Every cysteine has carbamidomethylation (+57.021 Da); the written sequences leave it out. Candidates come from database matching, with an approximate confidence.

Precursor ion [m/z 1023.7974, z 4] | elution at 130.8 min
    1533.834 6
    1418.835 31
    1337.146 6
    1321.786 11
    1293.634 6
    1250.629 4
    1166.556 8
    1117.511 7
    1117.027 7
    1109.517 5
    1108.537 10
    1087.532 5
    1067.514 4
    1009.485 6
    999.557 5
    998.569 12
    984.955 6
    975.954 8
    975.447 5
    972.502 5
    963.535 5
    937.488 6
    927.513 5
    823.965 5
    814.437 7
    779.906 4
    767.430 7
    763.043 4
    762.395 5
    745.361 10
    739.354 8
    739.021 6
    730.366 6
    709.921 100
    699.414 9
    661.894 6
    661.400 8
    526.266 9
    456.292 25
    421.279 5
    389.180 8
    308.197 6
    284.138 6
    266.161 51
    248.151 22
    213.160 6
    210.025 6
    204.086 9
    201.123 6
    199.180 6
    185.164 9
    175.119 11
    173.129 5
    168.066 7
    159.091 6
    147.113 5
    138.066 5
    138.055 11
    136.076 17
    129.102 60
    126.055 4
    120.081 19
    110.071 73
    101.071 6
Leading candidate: HKPWLEPTYHGIVTENDNTVLLDPPLIALDKDAPLR with an M+1 precursor
Certainty: strong
Modifications: none | Formula: C187H292N48O55 | Bonds covered: 16 of 35 | Organism: Homo sapiens | Observed mass: 4091.160 Da (M+1 peak)
Peak annotations:
y1: 175.119
y4: 456.292
y6: 699.414
y7: 814.437
y8: 927.513
y9: 998.569
y12: 1321.786
y12++: 661.400
y13: 1418.835
y13++: 709.921
y14: 1533.834
y14++: 767.430
y15++: 823.965
b2: 266.161
b12++: 730.366
b13++: 779.906
b17++: 1009.485
b19++: 1117.027
b20++: 1166.556
b23++: 1337.146
b2-H2O: 248.151
b8-NH3: 972.502
b19-NH3++: 1108.537
int. VT-CO: 173.129
int. IV-CO: 185.164
int. VT: 201.123
int. IV: 213.160
int. PW: 284.138
int. PPL: 308.197
int. PPLI: 421.279
int. PWLE: 526.266
imm. H: 110.071
imm. Y: 136.076
imm. W: 159.091

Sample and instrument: The origin of the sample is Homo sapiens. The protease used was trypsin. The spectra were recorded with HCD fragmentation.